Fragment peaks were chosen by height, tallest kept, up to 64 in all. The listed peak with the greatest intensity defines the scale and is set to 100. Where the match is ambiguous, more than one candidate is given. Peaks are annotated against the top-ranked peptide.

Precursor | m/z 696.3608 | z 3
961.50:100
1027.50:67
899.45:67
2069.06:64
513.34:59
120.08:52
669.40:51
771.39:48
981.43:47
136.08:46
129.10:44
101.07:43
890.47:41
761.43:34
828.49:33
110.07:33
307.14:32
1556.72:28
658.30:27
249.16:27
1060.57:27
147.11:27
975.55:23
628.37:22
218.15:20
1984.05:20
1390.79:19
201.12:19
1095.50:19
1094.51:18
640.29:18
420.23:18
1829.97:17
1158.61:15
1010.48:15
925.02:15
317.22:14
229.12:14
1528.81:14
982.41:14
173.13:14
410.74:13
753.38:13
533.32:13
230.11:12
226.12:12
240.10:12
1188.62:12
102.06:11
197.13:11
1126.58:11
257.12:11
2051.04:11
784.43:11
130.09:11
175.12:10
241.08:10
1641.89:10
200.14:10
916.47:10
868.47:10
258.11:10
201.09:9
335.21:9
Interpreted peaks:
147.11  y1 +K
218.15  y2 +A
317.22  y3 +V
513.34  y5 +PV
628.37  y6 +D
828.49  y8 +SI
975.55  y9 +F
1528.81  y14
1641.89  y15 +L
1829.97  y17 +TS
258.11  b2 +QE
129.10  y1-18
130.09  y1-17
200.14  y2-18
201.12  y2-17
240.10  b2-18
241.08  b2-17
981.43  b9-18
982.41  b9-17
1094.51  b10-18
1095.50  b10-17
1556.72  b14-18
101.07  a1
230.11  a2
102.06  E immonium
110.07  H immonium
120.08  F immonium
Best match: QETSLTSHDLFSIDPVVAK (99%)
Modified residues: none
Chemical formula: C92H147N23O32
Calculated mass: 2086.0582 Da
Precursor error: +1.1 ppm
Matched intensity: 40%
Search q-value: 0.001
Protein: E3 ubiquitin-protein ligase (TRIP12, A0A8V0ZV74)
Location: 1802-1820
Species: Gallus gallus
Measured neutral mass: 2086.061 Da
Residues whose order the peaks leave open: Q1-E2, T3-S4, T6-L10, S12-I13, P15-V16
Probably mixed in: SPKDETLQQVAEVELLC(cam)K/3 at m/z 696.36, with y2 307.14, y3 420.23, y4 533.32, b6 658.30, b7 771.39, y7 890.47, b8 899.45, y8 961.50, b9 1027.50, y9 1060.57, b10 1126.58, y10 1188.62

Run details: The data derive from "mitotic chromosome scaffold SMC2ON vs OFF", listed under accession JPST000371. Organism: Gallus gallus. Conditions of this sample: material: mitotic chromosome scaffold; silac mix: SMC2 on versus SMC2 off. The sample was digested using trypsin. Spectrometer: LTQ Orbitrap Velos.